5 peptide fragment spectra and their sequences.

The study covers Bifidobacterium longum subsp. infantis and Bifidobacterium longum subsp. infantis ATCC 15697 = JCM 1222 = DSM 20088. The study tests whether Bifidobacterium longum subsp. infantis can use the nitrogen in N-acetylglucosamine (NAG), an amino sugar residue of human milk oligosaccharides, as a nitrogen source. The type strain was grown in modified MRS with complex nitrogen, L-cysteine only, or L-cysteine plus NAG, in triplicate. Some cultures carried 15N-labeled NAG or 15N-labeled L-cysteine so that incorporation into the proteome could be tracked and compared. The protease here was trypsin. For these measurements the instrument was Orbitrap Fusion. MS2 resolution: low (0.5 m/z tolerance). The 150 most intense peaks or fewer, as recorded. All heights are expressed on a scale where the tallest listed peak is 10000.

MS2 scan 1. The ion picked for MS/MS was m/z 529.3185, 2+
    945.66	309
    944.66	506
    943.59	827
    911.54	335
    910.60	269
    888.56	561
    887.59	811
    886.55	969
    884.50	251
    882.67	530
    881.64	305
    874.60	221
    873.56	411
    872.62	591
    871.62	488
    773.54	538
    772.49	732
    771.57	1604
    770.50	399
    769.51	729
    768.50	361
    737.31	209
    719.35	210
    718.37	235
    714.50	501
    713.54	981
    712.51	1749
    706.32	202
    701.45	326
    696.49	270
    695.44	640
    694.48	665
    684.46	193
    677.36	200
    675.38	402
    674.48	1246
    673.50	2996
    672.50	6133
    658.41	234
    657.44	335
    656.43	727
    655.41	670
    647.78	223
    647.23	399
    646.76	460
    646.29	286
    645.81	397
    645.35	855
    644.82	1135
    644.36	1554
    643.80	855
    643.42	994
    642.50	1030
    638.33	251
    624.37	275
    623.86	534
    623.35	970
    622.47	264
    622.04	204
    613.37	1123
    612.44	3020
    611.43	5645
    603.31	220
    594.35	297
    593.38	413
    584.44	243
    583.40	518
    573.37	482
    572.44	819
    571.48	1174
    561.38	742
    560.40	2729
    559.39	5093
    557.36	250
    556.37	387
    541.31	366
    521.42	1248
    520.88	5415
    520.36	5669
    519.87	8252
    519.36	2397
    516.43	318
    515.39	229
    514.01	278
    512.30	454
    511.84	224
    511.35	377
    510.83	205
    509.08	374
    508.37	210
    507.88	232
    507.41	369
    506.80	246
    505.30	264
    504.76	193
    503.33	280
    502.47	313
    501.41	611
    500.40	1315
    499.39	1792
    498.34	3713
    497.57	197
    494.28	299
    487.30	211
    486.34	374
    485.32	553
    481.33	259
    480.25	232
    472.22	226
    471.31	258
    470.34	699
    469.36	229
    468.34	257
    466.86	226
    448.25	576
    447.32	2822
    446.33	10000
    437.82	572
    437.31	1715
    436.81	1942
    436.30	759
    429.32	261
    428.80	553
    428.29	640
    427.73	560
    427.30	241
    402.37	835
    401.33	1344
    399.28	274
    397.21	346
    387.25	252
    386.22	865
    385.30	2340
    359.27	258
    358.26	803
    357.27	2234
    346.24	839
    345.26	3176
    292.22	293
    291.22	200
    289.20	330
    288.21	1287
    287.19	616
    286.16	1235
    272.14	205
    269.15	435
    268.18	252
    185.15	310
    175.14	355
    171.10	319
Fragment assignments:
| m/z | ion |
|---|---|
| 171.10 | b2 |
| 268.18 | b3-H2O |
| 286.16 | b3 |
| 345.26 | y3 |
| 357.27 | a4 |
| 385.30 | b4 |
| 386.22 | b4 13C |
| 428.29 | y4-H2O |
| 446.33 | y4 |
| 447.32 | y4 13C |
| 498.34 | b5 |
| 519.87 | precursor-H2O++ |
| 559.39 | y5 |
| 593.38 | b6-H2O |
| 611.43 | b6 |
| 612.44 | b6 13C |
| 672.50 | y6 |
| 673.50 | y6 13C |
| 684.46 | a7 |
| 694.48 | b7-H2O |
| 712.51 | b7 |
| 713.54 | b7 13C |
| 771.57 | y7 |
| 772.49 | y7 13C |
| 886.55 | y8 |
| 910.60 | b9 |
| 943.59 | y9 |
| 944.66 | y9 13C |
Best candidate: LGDVLLTPTK picked at isotope +1
Conf.: confident, 99%
Share of listed intensity explained: 47% | Measured neutral mass: 1056.622 Da (M+1 peak)

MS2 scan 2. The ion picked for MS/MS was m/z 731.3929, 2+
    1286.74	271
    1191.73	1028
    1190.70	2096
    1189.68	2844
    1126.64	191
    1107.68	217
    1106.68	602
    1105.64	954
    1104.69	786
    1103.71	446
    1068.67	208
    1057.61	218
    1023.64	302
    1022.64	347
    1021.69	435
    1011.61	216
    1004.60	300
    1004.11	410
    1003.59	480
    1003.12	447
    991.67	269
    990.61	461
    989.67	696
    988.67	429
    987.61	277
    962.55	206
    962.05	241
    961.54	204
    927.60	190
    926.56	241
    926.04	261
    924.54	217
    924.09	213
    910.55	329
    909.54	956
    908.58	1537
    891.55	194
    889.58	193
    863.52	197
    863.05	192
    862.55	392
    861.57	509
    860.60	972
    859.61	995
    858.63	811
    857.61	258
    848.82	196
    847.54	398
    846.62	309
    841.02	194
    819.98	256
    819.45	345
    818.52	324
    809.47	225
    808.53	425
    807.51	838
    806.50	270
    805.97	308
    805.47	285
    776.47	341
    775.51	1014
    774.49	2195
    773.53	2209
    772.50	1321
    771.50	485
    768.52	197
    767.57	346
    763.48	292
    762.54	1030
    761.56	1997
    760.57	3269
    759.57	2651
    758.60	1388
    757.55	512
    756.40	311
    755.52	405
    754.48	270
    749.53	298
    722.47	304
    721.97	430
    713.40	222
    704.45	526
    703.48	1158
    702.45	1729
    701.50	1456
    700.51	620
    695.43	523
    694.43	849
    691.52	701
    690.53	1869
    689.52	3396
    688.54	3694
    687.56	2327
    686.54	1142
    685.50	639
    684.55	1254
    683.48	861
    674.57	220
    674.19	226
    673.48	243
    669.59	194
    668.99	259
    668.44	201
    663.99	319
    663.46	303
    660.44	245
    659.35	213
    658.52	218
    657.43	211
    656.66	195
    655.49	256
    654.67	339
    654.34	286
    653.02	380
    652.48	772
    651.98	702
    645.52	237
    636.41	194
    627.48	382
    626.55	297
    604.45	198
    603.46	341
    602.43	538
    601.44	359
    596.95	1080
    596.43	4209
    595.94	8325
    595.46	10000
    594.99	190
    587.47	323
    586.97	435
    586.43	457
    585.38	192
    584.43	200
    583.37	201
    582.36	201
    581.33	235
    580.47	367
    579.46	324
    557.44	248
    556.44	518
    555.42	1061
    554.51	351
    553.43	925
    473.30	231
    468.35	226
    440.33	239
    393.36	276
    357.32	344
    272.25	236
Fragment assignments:
| m/z | ion |
|---|---|
| 272.25 | b3 |
| 393.36 | y3 |
| 440.33 | b5 |
| 553.43 | b6 |
| 554.51 | b6 13C |
| 595.46 | y11++ |
| 636.41 | b7-H2O |
| 654.34 | b7 |
| 687.56 | y13++ |
| 694.43 | y6 |
| 749.53 | b8-H2O |
| 767.57 | b8 |
| 768.52 | b8 13C |
| 807.51 | y7 |
| 808.53 | y7 13C |
| 908.58 | y8 |
| 909.54 | y8 13C |
| 1068.67 | b11 |
| 1189.68 | y11 |
| 1190.70 | y11 13C |
| 1286.74 | b13 |
Best candidate: SAIPALTLDDAFAR picked at isotope +1
Conf.: confident, 99%
Share of listed intensity explained: 23% | Measured neutral mass: 1460.771 Da (M+1 peak)

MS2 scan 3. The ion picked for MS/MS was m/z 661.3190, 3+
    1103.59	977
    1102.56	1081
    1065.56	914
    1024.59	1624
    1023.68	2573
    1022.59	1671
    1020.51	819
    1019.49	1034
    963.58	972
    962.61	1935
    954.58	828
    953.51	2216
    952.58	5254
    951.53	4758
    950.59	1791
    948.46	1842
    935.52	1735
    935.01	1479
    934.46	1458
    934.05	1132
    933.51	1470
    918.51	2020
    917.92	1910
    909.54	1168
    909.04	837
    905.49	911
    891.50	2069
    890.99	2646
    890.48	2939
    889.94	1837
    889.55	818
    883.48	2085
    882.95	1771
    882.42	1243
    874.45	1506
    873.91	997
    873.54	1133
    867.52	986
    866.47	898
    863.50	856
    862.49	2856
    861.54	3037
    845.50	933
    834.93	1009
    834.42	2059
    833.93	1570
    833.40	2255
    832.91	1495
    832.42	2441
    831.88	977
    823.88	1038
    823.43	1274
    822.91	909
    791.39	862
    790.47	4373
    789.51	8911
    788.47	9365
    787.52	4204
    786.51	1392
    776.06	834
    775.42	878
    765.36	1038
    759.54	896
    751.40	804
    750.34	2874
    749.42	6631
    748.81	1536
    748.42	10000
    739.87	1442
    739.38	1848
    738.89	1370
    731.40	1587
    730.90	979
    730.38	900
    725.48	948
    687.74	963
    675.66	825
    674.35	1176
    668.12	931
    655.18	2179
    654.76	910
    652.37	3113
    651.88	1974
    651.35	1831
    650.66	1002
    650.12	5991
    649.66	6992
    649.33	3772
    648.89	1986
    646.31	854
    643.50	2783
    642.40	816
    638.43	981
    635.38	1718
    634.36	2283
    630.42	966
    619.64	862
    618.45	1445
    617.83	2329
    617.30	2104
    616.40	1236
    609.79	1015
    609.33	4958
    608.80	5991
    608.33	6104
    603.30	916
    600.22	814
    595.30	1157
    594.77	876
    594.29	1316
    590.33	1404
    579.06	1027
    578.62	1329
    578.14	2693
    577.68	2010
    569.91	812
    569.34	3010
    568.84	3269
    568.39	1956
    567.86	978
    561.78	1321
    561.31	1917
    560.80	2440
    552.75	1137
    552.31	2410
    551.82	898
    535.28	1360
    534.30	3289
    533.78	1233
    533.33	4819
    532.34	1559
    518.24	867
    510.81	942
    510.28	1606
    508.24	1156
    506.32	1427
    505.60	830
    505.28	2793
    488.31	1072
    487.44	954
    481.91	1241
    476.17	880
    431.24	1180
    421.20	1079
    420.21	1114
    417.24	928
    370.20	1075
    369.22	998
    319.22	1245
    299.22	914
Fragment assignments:
| m/z | ion |
|---|---|
| 319.22 | y3 |
| 505.28 | y4 |
| 510.28 | b10++ or b5-H2O |
| 634.36 | y5 |
| 652.37 | b7-H2O |
| 748.42 | y6 |
| 861.54 | y7 |
| 948.46 | b9 |
| 962.61 | y8 |
| 963.58 | y8 13C |
| 1019.49 | b10 |
| 1020.51 | b10 13C |
Best candidate: AFAHTAAYDATINEWTAK picked at isotope +1
Conf.: confident, 99%
Share of listed intensity explained: 11% | Measured neutral mass: 1980.935 Da (M+1 peak)

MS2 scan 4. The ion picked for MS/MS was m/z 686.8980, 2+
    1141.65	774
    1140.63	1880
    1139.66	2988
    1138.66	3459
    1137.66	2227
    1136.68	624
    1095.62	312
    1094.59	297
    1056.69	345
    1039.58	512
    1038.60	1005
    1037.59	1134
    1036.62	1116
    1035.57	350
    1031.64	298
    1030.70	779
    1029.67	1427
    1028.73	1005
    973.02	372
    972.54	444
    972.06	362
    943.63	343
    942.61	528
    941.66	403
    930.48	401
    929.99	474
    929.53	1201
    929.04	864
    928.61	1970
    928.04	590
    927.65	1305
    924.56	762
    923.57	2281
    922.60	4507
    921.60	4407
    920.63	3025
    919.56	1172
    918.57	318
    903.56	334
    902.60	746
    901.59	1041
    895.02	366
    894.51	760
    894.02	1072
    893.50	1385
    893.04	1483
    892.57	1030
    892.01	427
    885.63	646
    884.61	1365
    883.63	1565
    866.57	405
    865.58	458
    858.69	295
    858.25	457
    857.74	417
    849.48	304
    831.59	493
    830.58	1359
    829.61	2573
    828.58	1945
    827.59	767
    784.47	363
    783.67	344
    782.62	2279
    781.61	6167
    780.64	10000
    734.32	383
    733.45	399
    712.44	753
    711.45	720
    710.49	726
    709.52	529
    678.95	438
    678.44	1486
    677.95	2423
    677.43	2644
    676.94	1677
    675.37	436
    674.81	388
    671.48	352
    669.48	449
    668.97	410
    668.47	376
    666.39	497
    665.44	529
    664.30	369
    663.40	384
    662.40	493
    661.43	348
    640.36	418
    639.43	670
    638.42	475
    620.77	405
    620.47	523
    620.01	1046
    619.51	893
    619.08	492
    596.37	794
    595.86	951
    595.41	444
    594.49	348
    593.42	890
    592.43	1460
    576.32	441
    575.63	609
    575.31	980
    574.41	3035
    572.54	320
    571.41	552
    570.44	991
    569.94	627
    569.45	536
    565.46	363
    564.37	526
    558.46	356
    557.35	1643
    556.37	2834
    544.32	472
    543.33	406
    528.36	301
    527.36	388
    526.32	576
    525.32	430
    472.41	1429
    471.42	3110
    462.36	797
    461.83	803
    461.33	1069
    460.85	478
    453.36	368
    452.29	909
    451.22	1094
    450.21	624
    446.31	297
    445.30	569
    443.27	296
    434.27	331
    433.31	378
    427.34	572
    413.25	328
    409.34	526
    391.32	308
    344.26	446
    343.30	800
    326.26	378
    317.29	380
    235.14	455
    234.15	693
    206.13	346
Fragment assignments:
| m/z | ion |
|---|---|
| 343.30 | y3 |
| 427.34 | b4-H2O |
| 445.30 | b4 |
| 471.42 | y4 |
| 570.44 | y5 |
| 574.41 | b5-H2O |
| 575.31 | b5-H2O 13C |
| 592.43 | b5 |
| 671.48 | b6-H2O |
| 677.43 | precursor-H2O++ |
| 780.64 | y7 |
| 781.61 | y7 13C |
| 883.63 | b8-H2O |
| 901.59 | b8 |
| 902.60 | b8 13C |
| 927.65 | y8 |
| 1028.73 | y9 |
| 1029.67 | b9 |
| 1030.70 | b9 13C |
Best candidate: ETITFPLVKPLN picked at isotope +1
Conf.: confident, 99%
Share of listed intensity explained: 26% | Measured neutral mass: 1371.781 Da (M+1 peak)

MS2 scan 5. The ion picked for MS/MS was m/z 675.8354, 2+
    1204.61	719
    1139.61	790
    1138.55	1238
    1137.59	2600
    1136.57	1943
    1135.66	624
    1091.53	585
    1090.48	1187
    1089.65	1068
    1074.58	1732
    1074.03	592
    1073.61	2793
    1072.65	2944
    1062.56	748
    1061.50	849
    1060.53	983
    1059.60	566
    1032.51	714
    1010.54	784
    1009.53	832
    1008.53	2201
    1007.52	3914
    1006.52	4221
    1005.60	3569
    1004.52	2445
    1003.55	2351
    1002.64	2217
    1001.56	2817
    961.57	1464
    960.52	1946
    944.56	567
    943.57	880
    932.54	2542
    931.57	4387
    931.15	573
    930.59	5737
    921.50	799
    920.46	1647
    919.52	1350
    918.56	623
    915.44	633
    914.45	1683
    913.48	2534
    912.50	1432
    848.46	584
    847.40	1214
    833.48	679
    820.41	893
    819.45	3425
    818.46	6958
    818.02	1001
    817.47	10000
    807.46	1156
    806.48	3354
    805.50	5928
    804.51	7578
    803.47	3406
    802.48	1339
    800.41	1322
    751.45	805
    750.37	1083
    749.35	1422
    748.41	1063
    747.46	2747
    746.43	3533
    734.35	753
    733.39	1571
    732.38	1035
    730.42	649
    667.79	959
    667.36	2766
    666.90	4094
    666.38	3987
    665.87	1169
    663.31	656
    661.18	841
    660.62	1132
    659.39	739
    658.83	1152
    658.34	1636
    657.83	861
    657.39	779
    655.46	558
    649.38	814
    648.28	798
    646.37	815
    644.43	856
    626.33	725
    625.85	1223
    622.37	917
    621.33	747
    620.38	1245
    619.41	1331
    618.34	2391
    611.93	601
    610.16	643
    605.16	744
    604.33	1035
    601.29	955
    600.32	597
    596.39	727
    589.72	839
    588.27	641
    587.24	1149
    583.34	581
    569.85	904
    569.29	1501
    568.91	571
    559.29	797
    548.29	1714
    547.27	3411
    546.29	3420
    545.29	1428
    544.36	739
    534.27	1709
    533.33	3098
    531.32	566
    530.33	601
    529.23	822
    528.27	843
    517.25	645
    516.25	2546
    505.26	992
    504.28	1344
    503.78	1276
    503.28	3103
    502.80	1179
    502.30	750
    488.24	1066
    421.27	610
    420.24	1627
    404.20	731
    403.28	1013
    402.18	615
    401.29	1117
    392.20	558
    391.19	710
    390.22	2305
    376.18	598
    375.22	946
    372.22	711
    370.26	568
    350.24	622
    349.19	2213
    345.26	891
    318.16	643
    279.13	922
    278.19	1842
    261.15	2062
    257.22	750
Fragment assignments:
| m/z | ion |
|---|---|
| 261.15 | b2-NH3 or y2 |
| 278.19 | b2 |
| 349.19 | b3 |
| 350.24 | b3 13C |
| 372.22 | y3-H2O |
| 390.22 | y3 |
| 391.19 | y3 13C |
| 403.28 | b4-NH3 |
| 420.24 | b4 |
| 421.27 | b4 13C |
| 503.28 | y4 |
| 516.25 | b5-NH3 |
| 517.25 | b5-NH3 13C |
| 533.33 | b5 |
| 600.32 | y5-H2O |
| 604.33 | b6 |
| 618.34 | y5 |
| 666.38 | precursor-H2O++ |
| 732.38 | b7 |
| 746.43 | y6 |
| 800.41 | y7-NH3 |
| 817.47 | y7 |
| 847.40 | b8 |
| 848.46 | b8 13C |
| 912.50 | y8-H2O |
| 913.48 | y8-NH3 |
| 914.45 | y8-NH3 13C |
| 930.59 | y8 |
| 960.52 | b9 |
| 961.57 | b9 13C |
| 1001.56 | y9 |
| 1002.64 | y9 13C |
| 1072.65 | y10 |
| 1089.65 | b10 |
Best candidate: YNAALAQDIENK picked at isotope +1
Conf.: confident, 99%
Share of listed intensity explained: 30% | Measured neutral mass: 1349.656 Da (M+1 peak)